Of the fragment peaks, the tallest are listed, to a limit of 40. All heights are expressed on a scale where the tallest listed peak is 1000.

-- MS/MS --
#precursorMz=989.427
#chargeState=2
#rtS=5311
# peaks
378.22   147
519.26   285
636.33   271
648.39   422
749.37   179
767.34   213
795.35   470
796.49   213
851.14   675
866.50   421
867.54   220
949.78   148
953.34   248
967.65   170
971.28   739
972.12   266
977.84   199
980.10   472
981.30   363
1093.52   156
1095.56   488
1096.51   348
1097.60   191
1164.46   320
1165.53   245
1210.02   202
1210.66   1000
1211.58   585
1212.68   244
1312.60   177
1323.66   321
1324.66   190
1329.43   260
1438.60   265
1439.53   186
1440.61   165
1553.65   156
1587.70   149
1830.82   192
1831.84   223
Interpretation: EFFDDLDNDAFEQMIK selected as M+1
Confidence: 90%
Molecular formula: C88H125N19O31S
Monoisotopic mass: 1975.8510 Da
Explained intensity: 72%
Backbone bonds with an ion: 10 of 15
Protein match: Nucleoid-associated protein EbfC (ebfC, O51418)
Position in protein: 58-73
Species: Borreliella burgdorferi
Precursor neutral mass: 1976.839 Da (M+1 peak)
Residues whose order the peaks leave open: E1-F2, N8-D9, Q13-K16
Peak annotations: y4 (519.26), b5-H2O (636.33), y5 (648.39), b6-H2O (749.37), b6 (767.34), y6 (795.35), y6 isotope (796.49), y14²⁺ (851.14), y7 (866.50), y7 isotope (867.54), p-H2O²⁺ (980.10), b9-H2O (1093.52), y9 (1095.56), y9 isotope (1096.51), b10-H2O (1164.46), b10-H2O isotope (1165.53), y10 (1210.66), y10 isotope (1211.58), b11-NH3 (1312.60), y11 (1323.66), y11 isotope (1324.66), b11 (1329.43), y12 (1438.60), y12 isotope (1439.53), y13 (1553.65), b15 or y15-NH3 (1830.82)

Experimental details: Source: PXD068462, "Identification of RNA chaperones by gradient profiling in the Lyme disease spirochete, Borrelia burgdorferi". Origin (species): Borreliella burgdorferi. Conditions of this sample: run type: fraction series; strain: B31-5A4; material: cell lysate; medium: BSK-II medium; extract: glycerol gradient 10-40% fraction; fraction: fraction 1. Cleaved with trypsin. The instrument was LTQ Orbitrap Velos, and the fragmentation method was CID. The fragment scans are low resolution (about ±0.5 m/z).